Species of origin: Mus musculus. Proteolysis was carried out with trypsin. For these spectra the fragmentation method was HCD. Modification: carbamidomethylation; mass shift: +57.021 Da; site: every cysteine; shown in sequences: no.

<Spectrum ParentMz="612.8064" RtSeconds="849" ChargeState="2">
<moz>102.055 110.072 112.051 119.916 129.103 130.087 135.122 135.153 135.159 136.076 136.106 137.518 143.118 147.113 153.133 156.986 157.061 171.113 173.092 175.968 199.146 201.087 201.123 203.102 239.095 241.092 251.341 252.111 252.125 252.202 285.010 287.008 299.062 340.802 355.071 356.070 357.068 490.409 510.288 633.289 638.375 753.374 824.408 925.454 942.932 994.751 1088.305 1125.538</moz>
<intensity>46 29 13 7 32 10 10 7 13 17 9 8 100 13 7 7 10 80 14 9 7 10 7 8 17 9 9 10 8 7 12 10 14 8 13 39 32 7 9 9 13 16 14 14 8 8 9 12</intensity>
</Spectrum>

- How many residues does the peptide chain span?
  It contains 11 residues.

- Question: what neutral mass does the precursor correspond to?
  It is 1223.598 Da, since (m/z − 1.00728) × 2 gives that value.

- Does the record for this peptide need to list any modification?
  Yes. Modification list: a heavy SILAC label on K11.

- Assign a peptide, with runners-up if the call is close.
  VAETANEEEVK(+6) - firm

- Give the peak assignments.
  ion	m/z
imm. E	102.055
y1-18	135.122
y1-17	136.106
a2	143.118
y1	153.133
b2	171.113
y2	252.202
y4	510.288
y6	753.374
y7	824.408
y8	925.454
y10	1125.538

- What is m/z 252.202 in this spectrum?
  The signal at m/z 252.202 corresponds to y2, namely the last 2 residues (VK), charge 1+.

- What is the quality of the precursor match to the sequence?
  Since the calculated m/z is 612.8061, the error works out to +0.5 ppm.